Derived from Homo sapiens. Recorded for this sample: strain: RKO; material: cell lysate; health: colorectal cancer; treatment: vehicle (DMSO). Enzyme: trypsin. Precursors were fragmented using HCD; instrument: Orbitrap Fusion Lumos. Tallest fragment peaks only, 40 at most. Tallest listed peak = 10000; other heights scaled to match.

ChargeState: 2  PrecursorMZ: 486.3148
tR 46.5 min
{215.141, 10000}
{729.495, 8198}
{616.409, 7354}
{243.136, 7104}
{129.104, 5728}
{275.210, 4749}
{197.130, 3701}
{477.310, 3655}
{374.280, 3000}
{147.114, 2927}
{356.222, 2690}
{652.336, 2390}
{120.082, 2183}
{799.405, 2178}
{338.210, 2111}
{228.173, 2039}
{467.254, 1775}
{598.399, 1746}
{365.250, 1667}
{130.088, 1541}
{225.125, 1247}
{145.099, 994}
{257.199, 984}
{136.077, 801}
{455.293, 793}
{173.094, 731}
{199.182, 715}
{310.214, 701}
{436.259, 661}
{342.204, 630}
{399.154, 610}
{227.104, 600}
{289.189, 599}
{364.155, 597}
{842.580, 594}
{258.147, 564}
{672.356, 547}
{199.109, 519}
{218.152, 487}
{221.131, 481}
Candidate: unknown